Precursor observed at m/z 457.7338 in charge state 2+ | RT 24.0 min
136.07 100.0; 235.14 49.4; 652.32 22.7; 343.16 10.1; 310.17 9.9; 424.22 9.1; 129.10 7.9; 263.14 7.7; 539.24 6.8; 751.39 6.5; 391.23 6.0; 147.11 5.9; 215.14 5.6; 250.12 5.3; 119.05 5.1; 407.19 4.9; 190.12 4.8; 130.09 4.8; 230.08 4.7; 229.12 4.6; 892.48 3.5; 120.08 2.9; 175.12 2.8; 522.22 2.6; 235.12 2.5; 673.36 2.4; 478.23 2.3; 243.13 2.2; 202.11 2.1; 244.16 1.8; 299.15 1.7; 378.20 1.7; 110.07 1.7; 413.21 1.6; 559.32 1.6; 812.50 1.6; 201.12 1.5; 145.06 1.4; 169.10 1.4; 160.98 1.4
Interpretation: YVLDNYK (99%)
Mods: none | Molecular formula: C43H63N9O13 | Calculated mass: 913.4545 Da | Precursor error: -1.6 ppm | Share of listed intensity explained: 80% | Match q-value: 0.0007 | Source protein: alcohol dehydrogenase (DASC09_031580, A0AAV5QNU6) | Residues: 368-374 | Measured neutral mass: 913.453 Da
Ion assignments:
ion	m/z
y1	147.11
y2	310.17
y3	424.22
y4	539.24
y5	652.32
y6	751.39
b2	263.14
y1-H2O	129.10
y1-NH3	130.09
y3-NH3	407.19
y4-NH3	522.22
a2	235.14
internal LD-CO	201.12
internal LD	229.12
internal DN	230.08
internal LDN	343.16
immonium Y	136.07

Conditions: The sample is from Saccharomycopsis capsularis. Recorded for this sample: strain: CBS5638; material: cells; time: 3 days (vegetative growth); medium: YPD agar. Proteolysis was carried out with trypsin. MS instrument: Q Exactive | fragmentation: HCD.